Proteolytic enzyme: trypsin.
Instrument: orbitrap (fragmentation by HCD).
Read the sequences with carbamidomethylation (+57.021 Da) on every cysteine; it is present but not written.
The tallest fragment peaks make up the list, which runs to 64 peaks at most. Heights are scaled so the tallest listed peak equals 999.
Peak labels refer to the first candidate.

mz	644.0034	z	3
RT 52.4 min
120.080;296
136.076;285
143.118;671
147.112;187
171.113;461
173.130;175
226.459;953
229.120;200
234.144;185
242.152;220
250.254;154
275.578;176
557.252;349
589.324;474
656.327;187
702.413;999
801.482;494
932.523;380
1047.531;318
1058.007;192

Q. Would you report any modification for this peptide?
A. No.

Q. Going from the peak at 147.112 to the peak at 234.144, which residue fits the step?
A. The peaks are 87.032 apart, matching serine (S) with residue mass 87.032.

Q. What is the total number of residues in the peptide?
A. Residues: 18.

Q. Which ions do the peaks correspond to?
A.
y1: 147.112
y2: 234.144
y5: 589.324
y6: 702.413
y7: 801.482
y8: 932.523
b2: 171.113
b3: 242.152
b6: 557.252
b7: 656.327
a2: 143.118
int. ID: 229.120

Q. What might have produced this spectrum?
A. AVAEADVNIDMVLQNISK
Est. probability: 99%

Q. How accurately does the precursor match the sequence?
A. m/z (calc) = 644.0032; error = +0.3 ppm.

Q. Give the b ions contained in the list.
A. b2, b3, b6 and b7.

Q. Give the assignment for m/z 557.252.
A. m/z 557.252 is b6: the first 6 residues (AVAEAD), charge 1+.

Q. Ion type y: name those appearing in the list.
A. y1, y2, y5, y6, y7 and y8.